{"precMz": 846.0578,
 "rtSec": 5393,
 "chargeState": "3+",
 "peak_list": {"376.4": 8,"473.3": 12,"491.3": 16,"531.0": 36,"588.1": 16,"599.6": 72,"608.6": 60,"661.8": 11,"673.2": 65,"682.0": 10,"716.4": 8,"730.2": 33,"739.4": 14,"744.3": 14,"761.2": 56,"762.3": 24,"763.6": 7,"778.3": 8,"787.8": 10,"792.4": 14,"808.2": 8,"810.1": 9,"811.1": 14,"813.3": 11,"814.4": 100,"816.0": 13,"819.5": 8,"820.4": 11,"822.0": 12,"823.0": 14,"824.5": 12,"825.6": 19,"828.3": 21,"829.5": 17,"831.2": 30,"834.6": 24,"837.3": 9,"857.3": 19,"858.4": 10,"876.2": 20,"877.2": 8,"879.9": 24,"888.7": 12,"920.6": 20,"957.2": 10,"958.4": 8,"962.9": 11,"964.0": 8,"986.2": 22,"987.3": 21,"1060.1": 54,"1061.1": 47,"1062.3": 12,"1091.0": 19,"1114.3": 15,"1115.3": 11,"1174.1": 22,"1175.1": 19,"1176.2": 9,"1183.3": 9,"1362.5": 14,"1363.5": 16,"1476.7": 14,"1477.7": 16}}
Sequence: (tmt)-AEQADLEQTFNPSDPDC(cam)VDR
P(correct): 70%
Measured neutral mass: 2535.152 Da
Identified fragments: 761.2 = y6 | 1060.1 = y9 | 531.0 = y4-H2O or y9^2+ | 831.2 = b13^2+ | 762.3 = y6 isotope | 986.2 = b7 | 1174.1 = y10 | 876.2 = y7 | 1175.1 = y10 isotope | 857.3 = b6 | 1477.7 = b11 isotope | 588.1 = y10^2+ | 1114.3 = b8 | 744.3 = b5 | 1476.7 = b11 | 1362.5 = b10 | 1115.3 = b8 isotope | 858.4 = b6 isotope | 682.0 = b10^2+ | 877.2 = y7 isotope | 778.3 = b12-H2O^2+ | 716.4 = a5

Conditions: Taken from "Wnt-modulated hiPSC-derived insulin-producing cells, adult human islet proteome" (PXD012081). Material from Homo sapiens was analysed. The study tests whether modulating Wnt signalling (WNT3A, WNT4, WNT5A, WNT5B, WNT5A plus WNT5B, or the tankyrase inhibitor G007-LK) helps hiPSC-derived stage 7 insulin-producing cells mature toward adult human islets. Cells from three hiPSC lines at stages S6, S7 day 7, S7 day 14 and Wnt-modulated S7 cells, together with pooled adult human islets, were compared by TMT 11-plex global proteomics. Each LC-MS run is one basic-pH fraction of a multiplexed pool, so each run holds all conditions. Recorded for this sample: run type: fraction series; material: hiPSC-derived pancreatic endocrine cells and adult pancreatic islets (mixed in TMT pool); extract: basic pH reversed-phase peptide fraction. Proteins were digested with trypsin. Spectra were acquired by CID fragmentation; the instrument was Orbitrap Fusion. Fragment m/z values are accurate only to about 0.5.